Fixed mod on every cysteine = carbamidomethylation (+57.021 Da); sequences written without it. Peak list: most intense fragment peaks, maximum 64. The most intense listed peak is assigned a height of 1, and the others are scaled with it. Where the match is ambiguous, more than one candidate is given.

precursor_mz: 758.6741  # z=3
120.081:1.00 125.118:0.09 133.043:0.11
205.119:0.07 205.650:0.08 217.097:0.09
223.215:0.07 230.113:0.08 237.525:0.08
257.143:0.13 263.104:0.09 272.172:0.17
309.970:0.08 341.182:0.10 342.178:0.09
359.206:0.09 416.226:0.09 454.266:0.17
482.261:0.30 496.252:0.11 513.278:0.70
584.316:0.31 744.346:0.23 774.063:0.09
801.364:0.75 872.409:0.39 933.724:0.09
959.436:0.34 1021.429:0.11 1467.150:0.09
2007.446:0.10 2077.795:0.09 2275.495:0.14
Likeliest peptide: INNCKFDEFFSAGCAPGSPR
Certainty: confident
Runners-up: none found
Mods: only the fixed ones; Molecular formula: C98H144N28O31S2; Monoisotopic mass: 2272.9994 Da; Error: +0.5 ppm; Share of listed intensity explained: 71%; Cleavages seen: 10 of 19; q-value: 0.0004; From protein: Serotransferrin (TF, Q29443); Stretches of unproven order: I1-N3, C4-F10, P19-R20
Peak identities: 120.081 F immonium | 801.364 y8 | 513.278 y5 | 872.409 y9 | 959.436 y10 | 584.316 y6 | 744.346 y7 | 272.172 y2 | 257.143 y5^2 | 496.252 y5-NH3 | 133.043 C(cam) immonium | 342.178 b3 | 263.104 int(FD) | 359.206 y3 | 416.226 y4

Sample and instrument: Sample organism: Homo sapiens. Vesicles precipitated from 24 h conditioned medium (vesicle-depleted serum) with ExoQuick-TC, desalted, RIPA lysis, acetone precipitation, reduction/alkylation, trypsin digestion; C18 UHPLC, Q Exactive Plus, positive mode, data-dependent top 10 HCD, label-free MaxQuant quantification. Recorded for this sample: strain: TC-71; material: extracellular vesicles from cell culture medium; health: Ewing sarcoma; medium: IMDM with 10% vesicle-depleted fetal bovine serum; time: 24 h conditioning; extract: RIPA lysate, tryptic digest. enzyme=trypsin.